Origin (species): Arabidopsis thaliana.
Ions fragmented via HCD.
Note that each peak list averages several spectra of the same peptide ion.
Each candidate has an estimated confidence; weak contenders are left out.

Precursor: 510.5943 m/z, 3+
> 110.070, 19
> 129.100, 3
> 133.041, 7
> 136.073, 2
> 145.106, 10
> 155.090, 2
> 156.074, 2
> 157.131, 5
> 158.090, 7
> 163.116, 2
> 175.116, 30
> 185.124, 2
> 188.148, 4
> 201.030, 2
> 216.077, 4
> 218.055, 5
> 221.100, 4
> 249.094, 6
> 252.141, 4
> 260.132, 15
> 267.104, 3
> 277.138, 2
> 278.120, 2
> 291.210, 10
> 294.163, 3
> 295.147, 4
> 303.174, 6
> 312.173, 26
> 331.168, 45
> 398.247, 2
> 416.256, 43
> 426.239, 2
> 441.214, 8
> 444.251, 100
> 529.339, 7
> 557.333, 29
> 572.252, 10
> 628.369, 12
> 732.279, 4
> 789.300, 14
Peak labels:
y1 +R	175.12
y2 +H	312.17
y3 +E	441.21
y4 +M	572.25
y5 +C(cam)	732.28
y6 +G	789.30
b1 +(itraq4)-D	260.13
b2 +A	331.17
b3 +L	444.25
b4 +I	557.33
b5 +A	628.37
y1-NH3	158.09
y2-H2O	294.16
y2-NH3	295.15
y4-NH3 2+	278.12
b3-H2O	426.24
a2	303.17
a3	416.26
a4	529.34
int. AL-CO	157.13
int. AL	185.12
int. GC(cam)	218.06
int. EH-H2O	249.09
int. EH	267.10
immonium H	110.07
immonium C(cam)	133.04
whole tag	145.11
Top hit: (itraq4)-DALIALGC(cam)MEHR
How sure: secure
Modified residues: an iTRAQ 4-plex tag on the N-terminus and carbamidomethylation on C8 | Formula: C61[13C]3H108N19[15N]O19S2 | Calculated monoisotopic mass: 1528.7612 Da | Intensity explained: 90% | Backbone bonds with an ion: 11 of 11 | Residues the ladder does not order: none